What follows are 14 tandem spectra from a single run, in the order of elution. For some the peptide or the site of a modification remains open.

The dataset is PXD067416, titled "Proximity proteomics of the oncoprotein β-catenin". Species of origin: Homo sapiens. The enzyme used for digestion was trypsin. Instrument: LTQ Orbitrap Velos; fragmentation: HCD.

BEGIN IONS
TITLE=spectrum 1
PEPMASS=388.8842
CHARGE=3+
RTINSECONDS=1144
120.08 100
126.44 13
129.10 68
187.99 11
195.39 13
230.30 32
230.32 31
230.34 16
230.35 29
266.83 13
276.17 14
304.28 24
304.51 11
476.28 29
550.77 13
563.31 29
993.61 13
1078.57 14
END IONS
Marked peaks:
y4	476.28
y5 +S	563.31
b2 +FK	276.17
F immonium	120.08
Peptide candidates:
- FKPTQSSLTR - 0.90
Modified residues: none | Calculated mass: 1163.6299 Da | Share of listed intensity explained: 36% | Backbone bonds with an ion: 3 of 9

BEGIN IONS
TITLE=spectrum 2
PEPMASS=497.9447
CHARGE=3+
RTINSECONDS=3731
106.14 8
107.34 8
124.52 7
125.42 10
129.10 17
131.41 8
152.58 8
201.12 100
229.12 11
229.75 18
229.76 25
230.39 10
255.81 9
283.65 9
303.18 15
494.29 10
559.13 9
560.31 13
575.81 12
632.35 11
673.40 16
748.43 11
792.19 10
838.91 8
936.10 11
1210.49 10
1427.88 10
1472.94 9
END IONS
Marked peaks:
y2 +QR	303.18
y4 +KE	560.31
y5 +I	673.40
y9++	575.81
y10++ +L	632.35
b2 +DI	229.12
a2	201.12
Peptide candidates:
- DILSFDKIKEQR - 0.90
Modified residues: none | Calculated mass: 1490.8093 Da | Share of listed intensity explained: 44% | Backbone bonds with an ion: 5 of 11

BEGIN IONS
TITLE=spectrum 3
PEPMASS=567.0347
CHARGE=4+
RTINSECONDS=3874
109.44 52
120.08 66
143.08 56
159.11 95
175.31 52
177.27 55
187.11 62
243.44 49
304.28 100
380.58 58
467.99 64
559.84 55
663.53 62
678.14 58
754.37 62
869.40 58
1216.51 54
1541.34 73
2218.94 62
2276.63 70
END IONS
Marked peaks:
y7	754.37
y8 +D	869.40
b2 +SV	187.11
a2	159.11
F immonium	120.08
Peptide candidates:
- SVLNKESHSPFGLDSFNSTAK - 0.60

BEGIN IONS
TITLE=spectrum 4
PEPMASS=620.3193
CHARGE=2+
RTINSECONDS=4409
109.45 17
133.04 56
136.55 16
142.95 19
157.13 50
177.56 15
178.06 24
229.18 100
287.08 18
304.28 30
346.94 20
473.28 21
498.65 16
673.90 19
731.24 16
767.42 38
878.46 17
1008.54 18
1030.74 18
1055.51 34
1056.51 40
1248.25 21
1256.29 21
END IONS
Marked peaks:
y4	473.28
y6 +FF	767.42
y8 +C(+57.02)Q	1055.51
y7-NH3	878.46
a2	157.13
C(cam) immonium	133.04
y8 isotope	1056.51
Peptide candidates:
- AIC(+57.02)QFFLQGR - 0.90
Modified residues: carbamidomethylation on C3 | Calculated mass: 1238.6230 Da | Share of listed intensity explained: 40% | Backbone bonds with an ion: 3 of 9

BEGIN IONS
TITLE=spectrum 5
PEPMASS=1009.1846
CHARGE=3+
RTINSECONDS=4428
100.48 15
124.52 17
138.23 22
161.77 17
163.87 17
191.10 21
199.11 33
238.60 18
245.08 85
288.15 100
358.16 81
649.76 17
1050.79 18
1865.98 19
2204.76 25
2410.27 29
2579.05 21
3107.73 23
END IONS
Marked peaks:
y2 +TA	191.10
y3 +P	288.15
b2 +DE	245.08
b3 +I	358.16
int. PT	199.11
Peptide candidates:
- DEILPTTPISEQKGGKPEPPAMPQPVPTA - 0.60

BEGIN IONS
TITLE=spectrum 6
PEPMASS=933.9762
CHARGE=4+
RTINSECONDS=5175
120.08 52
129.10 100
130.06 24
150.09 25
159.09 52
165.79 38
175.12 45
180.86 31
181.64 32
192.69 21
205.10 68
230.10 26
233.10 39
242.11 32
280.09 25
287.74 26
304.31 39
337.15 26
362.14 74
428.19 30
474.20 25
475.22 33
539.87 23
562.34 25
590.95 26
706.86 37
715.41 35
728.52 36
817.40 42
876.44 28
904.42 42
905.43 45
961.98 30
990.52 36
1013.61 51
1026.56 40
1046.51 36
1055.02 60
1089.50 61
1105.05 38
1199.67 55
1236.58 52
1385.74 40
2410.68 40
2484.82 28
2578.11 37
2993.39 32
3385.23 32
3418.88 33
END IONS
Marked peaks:
y1 +R	175.12
y6	715.41
y9 +AKV	1013.61
y11 +GE	1199.67
y13 +AD	1385.74
y18++	961.98
y19++ +W	1055.02
b2 +TM	233.10
b3 +E	362.14
b4 +L	475.22
b9	1026.56
b13++	706.86
y19-NH3++	1046.51
a2	205.10
W immonium	159.09
Peptide candidates:
- TMELKPLNVSNNALVWTASDYADGEAKVEQLAVR - 0.90
Modified residues: none | Calculated mass: 3731.8829 Da | Share of listed intensity explained: 36% | Backbone bonds with an ion: 12 of 33
Apparently also in the isolation window: SGPFGQIFRPDNFVFGQSGAGNNWAK, 3+, precursor 933.45. Ions: b3 242.11, y9 904.42, b9 990.52, y11 1089.50, y12 1236.58

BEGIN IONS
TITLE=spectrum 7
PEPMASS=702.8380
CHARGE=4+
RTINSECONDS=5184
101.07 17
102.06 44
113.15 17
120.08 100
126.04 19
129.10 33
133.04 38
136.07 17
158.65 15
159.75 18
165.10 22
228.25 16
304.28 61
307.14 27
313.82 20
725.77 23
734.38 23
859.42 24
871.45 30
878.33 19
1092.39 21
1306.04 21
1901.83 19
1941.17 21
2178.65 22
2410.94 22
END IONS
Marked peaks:
y2 +C(+57.02)K	307.14
y6	734.38
y7 +H	871.45
b7	859.42
y1-H2O	129.10
Q immonium	101.07
E immonium	102.06
F immonium	120.08
C(cam) immonium	133.04
Peptide candidates:
- KMIIEDETEFC(+57.02)GEELLHSVLQC(+57.02)K - 0.60

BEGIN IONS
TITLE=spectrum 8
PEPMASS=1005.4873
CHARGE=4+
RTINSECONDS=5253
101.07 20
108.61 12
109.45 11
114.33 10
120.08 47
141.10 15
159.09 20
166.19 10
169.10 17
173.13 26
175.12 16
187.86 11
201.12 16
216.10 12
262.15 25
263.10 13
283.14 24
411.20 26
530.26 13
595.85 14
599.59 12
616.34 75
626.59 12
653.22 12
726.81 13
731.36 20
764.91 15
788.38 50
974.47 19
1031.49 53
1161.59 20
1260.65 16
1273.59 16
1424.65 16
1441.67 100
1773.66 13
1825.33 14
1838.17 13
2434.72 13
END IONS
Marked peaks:
y1 +R	175.12
y2 +S	262.15
y6	616.34
y7 +D	731.36
y8 +G	788.38
y9 +W	974.47
y10 +G	1031.49
y12 +NQ	1273.59
y14 +PA	1441.67
b2 +SL	201.12
y14-NH3	1424.65
a2	173.13
int. PA-CO	141.10
int. PA	169.10
int. SQ	216.10
int. FD	263.10
int. PAN	283.14
int. PANQ	411.20
Q immonium	101.07
F immonium	120.08
W immonium	159.09
Peptide candidates:
- SLPPTFGPATLFNHFSSLFDSSQVPANQGWGDGPLSSR - 0.90
Modified residues: none | Calculated mass: 4017.9286 Da | Share of listed intensity explained: 73% | Backbone bonds with an ion: 10 of 37

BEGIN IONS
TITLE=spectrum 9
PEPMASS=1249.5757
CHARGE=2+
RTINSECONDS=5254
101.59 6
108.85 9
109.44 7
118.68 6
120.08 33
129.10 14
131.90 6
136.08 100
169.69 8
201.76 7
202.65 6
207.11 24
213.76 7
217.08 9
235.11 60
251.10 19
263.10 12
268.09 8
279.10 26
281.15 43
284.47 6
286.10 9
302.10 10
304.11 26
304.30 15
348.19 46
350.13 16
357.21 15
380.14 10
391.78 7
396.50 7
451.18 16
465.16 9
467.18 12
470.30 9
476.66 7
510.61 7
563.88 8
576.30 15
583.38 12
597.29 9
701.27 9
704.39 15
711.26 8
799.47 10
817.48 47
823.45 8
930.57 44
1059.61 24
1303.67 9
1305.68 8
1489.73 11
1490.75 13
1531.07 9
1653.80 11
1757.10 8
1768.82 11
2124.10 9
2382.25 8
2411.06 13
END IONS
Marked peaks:
y2 +YV	281.15
b2 +SF	235.11
b3 +I	348.19
b5 +LD	576.30
b6 +K	704.39
b7 +I	817.48
b8 +I	930.57
b9 +E	1059.61
b11 +ED	1303.67
b13 +DA	1489.73
b7-H2O	799.47
a2	207.11
int. TD	217.08
int. YD-CO	251.10
int. DF	263.10
int. YD	279.10
int. STD-H2O	286.10
int. DDA	302.10
int. STD	304.11
int. DAY	350.13
int. LDK	357.21
int. TDY	380.14
int. DFST	451.18
int. DDAY	465.16
int. STDY	467.18
int. ILDK	470.30
F immonium	120.08
Y immonium	136.08
Peptide candidates:
- SFILDKIIEEDDAYDFSTDYV - 0.99
Modified residues: none | Calculated mass: 2497.1424 Da | Share of listed intensity explained: 71% | Backbone bonds with an ion: 10 of 20

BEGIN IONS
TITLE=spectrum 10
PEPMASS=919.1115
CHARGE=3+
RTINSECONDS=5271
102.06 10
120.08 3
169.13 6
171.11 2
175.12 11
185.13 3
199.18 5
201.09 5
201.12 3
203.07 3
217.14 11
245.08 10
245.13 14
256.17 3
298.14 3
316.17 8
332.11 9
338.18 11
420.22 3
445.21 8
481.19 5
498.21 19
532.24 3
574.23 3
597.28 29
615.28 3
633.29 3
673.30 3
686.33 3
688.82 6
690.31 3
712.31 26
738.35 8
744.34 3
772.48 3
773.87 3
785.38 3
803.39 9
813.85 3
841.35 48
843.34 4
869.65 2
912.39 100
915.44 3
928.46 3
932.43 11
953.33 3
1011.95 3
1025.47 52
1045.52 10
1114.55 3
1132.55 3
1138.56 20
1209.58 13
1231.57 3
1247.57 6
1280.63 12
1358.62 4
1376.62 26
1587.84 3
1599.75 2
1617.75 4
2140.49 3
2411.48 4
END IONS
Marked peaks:
y1 +R	175.12
y2 +Y	338.18
y3 +C(+57.02)	498.21
y4 +V	597.28
y5 +D	712.31
y6 +E	841.35
y7 +A	912.39
y8 +L	1025.47
y9 +L	1138.56
y10 +A	1209.58
y11 +A	1280.63
b2 +LM	245.13
b3 +A	316.17
b4 +E	445.21
b5 +S	532.24
b6 +T	633.29
b7 +G	690.31
b8 +L	803.39
b9 +E	932.43
b10 +L	1045.52
b11 +S	1132.55
b12 +D	1247.57
b13 +E	1376.62
b16 +VAA	1617.75
y3-NH3	481.19
b6-H2O	615.28
b8-H2O	785.38
b11-H2O	1114.55
b13-H2O	1358.62
b16-H2O	1599.75
a2	217.14
int. GL	171.11
int. AL	185.13
int. AE	201.09
int. LS	201.12
int. SD	203.07
int. DE	245.08
int. AAL	256.17
int. SDE	332.11
E immonium	102.06
Peptide candidates:
- LMAESTGLELSDEVAALLAEDVC(+57.02)YR - 0.99
Modified residues: carbamidomethylation on C23 | Calculated mass: 2754.3092 Da | Share of listed intensity explained: 86% | Backbone bonds with an ion: 23 of 24

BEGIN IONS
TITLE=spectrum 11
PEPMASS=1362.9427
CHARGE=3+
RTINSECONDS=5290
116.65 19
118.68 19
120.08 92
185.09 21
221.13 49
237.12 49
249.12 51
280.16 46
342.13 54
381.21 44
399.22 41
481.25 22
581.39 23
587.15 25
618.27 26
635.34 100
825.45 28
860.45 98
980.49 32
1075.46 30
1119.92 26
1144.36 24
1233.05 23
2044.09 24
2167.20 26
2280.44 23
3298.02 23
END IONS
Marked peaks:
y2 +FA	237.12
y6	635.34
y9 +PGA	860.45
b8	980.49
int. PED	342.13
int. PSIT	399.22
int. PEDLY	618.27
F immonium	120.08
Peptide candidates:
- NLPFPTYFPDGDEEELPEDLYDENVC(+57.02)QPGAPSITFA - 0.60

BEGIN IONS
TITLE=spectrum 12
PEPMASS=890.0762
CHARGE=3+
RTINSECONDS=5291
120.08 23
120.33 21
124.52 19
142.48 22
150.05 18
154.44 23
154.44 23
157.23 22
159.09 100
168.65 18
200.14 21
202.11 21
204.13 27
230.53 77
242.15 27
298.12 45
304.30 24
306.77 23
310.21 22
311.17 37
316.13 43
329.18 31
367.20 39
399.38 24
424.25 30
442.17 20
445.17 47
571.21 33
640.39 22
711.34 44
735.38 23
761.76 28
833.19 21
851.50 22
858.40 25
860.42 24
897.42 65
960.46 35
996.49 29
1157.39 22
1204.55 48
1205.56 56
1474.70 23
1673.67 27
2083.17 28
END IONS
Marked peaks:
y2 +GK	204.13
y3 +Y	367.20
y6 +SAW	711.34
y7 +W	897.42
y8 +V	996.49
b2 +(+42.01)-SW	316.13
b3 +E	445.17
b2-H2O	298.12
b5-H2O	571.21
W immonium	159.09
Peptide candidates:
- (+42.01)-SWESGAGPGLGSQGMDLVWSAWYGK - 0.90
Modified residues: acetylation on the N-terminus | Calculated mass: 2667.2064 Da | Share of listed intensity explained: 33% | Backbone bonds with an ion: 7 of 24

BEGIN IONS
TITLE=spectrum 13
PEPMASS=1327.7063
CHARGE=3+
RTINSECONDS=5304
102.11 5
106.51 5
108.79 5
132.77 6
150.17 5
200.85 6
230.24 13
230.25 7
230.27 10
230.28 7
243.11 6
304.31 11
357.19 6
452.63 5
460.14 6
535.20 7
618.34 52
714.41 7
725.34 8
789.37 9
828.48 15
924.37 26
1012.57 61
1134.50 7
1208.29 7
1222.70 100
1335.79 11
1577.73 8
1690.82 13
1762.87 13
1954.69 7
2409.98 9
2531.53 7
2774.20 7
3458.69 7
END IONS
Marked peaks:
y6	618.34
y8 +PL	828.48
y10 +PS	1012.57
y12 +PL	1222.70
y13 +L	1335.79
b4	460.14
b8	924.37
b10 +PI	1134.50
b13++ +TTL	725.34
b15 +AG	1577.73
b15++	789.37
b16 +I	1690.82
y7-NH3	714.41
int. NQ	243.11
Peptide candidates:
- (+42.01)-MNGDMPHVPITTLAGIASLTDLLNQLPLPSPLPATTTK - 0.90
Modified residues: acetylation on the N-terminus | Calculated mass: 3980.1003 Da | Share of listed intensity explained: 68% | Backbone bonds with an ion: 11 of 37

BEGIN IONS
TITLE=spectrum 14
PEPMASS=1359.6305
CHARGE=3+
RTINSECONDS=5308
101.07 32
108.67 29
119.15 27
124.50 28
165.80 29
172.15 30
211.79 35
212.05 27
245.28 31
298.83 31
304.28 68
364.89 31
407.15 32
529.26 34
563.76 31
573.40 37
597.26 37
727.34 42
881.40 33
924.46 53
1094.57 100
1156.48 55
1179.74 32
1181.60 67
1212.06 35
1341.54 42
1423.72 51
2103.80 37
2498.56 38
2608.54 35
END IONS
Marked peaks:
y8	924.46
y10 +GI	1094.57
y11 +S	1181.60
y13 +EL	1423.72
b7	727.34
b13	1341.54
Q immonium	101.07
Peptide candidates:
- (+42.01)-AAAADERSPEDGEDEEEEEQLVLVELSGIIDSDFLSK - 0.60